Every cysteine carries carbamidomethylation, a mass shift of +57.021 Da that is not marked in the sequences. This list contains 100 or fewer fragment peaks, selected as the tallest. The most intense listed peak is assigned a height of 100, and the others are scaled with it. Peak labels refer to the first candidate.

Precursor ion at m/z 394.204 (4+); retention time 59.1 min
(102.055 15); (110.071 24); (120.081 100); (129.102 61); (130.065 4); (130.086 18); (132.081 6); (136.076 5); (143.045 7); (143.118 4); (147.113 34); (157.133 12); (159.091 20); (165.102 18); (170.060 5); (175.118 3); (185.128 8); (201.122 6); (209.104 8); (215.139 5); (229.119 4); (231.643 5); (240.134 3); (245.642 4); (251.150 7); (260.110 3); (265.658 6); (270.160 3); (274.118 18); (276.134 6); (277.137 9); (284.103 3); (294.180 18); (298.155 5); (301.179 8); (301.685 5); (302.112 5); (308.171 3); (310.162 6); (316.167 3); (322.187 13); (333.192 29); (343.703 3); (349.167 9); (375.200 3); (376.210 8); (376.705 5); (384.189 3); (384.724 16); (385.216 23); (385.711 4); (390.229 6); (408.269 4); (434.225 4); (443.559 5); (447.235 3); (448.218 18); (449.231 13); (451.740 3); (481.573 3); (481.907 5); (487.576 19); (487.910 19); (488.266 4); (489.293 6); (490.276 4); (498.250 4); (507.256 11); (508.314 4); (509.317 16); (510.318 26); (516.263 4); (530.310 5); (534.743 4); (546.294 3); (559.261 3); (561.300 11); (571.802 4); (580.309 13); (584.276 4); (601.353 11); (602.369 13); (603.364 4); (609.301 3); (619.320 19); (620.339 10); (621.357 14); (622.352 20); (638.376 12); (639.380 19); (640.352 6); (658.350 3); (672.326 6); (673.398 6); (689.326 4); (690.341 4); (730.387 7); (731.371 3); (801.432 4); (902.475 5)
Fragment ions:
147.113 y1
294.180 y2
530.310 y4
265.658 y4^2
601.353 y5
301.179 y5^2
201.122 y5^3
730.387 y6
801.432 y7
902.475 y8
451.740 y8^2
516.263 y9^2
580.309 y10^2
449.231 y11^3
487.576 y12^3
229.119 b2
672.326 b5
129.102 y1-18
130.086 y1-17
507.256 y9-18^2
571.802 y10-17^2
308.171 int AHV
102.055 E immonium
110.071 H immonium
120.081 F immonium
159.091 W immonium
487.910 y12^3 13C
Call: IDWKETAEAHVFK (0.99)
Formula: C73H108N18O21; Calculated mass: 1572.7936 Da; Explained intensity: 44%; Order not fixed by the main ion series: H10-V11

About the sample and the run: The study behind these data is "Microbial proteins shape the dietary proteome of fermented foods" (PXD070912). The protein sample was treated with trypsin for digestion. Tandem mass spectra were obtained on Orbitrap Exploris 480 by means of HCD fragmentation.